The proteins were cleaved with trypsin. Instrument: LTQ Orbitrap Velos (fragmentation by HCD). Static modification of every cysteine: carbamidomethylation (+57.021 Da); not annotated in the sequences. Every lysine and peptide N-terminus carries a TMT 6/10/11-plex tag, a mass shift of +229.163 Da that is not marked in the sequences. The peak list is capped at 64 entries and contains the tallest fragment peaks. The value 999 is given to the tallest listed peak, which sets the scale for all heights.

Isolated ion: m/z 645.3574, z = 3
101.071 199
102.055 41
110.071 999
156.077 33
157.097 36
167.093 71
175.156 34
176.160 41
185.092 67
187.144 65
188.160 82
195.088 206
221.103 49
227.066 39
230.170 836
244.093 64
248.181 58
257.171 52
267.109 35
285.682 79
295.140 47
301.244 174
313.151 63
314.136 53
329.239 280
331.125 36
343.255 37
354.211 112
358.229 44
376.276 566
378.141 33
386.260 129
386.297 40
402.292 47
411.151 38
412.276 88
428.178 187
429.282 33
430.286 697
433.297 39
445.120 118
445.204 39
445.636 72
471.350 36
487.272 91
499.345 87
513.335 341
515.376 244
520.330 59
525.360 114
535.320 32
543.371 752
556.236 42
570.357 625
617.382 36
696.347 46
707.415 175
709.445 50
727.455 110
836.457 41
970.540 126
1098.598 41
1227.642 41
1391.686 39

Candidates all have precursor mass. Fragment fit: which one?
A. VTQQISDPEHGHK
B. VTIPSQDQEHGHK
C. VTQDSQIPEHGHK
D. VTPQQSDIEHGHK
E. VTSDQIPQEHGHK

Selected: B, VTIPSQDQEHGHK.

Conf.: 99%
Assignments: Q immonium = 101.07; E immonium = 102.06; H immonium = 110.07; internal-PS-CO = 157.10; internal-HG-CO = 167.09; internal-PS = 185.09; internal-HG = 195.09; cleaved tag = 230.17; internal-QD = 244.09; y2^2+ = 257.17; internal-EH = 267.11; y3^2+ = 285.68; internal-PSQ-H2O = 295.14; a1 = 301.24; internal-PSQ = 313.15; b1 = 329.24; internal-SQD = 331.13; y4^2+ = 354.21; y1 = 376.28; a2 = 402.29; b2-H2O = 412.28; internal-PSQD = 428.18; b2 = 430.29; y2 = 513.34; a3 = 515.38; b3-H2O = 525.36; b3 = 543.37; internal-PSQDQ = 556.24; y3 = 570.36; y10^2+ = 696.35; y4 = 707.42; b5-H2O = 709.45; b5 = 727.46; y5 = 836.46; b7 = 970.54; b8 = 1098.60; b9 = 1227.64; y10 = 1391.69